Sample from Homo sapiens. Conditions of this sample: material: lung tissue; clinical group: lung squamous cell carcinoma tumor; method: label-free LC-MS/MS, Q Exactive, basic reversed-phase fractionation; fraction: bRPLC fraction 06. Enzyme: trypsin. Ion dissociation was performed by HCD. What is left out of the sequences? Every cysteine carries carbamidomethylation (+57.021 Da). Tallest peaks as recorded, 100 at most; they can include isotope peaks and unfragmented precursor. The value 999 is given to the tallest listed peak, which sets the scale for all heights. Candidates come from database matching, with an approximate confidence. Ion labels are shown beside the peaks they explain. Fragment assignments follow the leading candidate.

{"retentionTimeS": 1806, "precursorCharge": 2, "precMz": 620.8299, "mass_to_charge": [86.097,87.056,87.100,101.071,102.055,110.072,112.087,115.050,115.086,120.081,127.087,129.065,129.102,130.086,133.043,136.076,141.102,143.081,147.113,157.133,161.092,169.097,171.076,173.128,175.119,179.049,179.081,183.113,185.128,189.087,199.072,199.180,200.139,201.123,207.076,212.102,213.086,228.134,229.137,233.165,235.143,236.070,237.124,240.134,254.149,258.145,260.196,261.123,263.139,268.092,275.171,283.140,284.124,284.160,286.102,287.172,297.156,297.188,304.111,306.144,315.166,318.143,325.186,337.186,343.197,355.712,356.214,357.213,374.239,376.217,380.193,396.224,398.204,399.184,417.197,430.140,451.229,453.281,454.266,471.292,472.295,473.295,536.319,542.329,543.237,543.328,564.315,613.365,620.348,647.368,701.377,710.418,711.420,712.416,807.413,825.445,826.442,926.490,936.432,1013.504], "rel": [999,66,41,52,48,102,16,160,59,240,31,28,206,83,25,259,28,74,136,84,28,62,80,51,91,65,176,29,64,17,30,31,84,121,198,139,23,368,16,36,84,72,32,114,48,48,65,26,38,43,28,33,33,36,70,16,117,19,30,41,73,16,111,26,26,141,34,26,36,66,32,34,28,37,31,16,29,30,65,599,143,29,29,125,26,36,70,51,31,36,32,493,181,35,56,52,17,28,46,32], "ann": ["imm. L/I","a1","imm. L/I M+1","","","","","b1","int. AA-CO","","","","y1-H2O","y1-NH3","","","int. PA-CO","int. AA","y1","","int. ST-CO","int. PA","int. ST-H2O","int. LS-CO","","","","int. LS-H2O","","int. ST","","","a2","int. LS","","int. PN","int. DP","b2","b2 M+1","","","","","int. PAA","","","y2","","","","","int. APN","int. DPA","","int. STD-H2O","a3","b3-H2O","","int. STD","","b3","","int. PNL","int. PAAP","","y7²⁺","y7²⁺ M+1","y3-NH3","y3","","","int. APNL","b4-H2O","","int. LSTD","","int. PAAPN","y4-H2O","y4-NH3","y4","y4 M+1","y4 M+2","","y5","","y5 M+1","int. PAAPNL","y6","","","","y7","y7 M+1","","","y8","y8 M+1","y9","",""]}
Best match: [+43.0058]-ALSTDPAAPNLK - 99%
Modifications: carbamylation on the N-terminus
Monoisotopic mass: 1239.6459 Da
Intensity explained: 69%
Backbone bonds with an ion: 11 of 11
Stretches of unproven order: none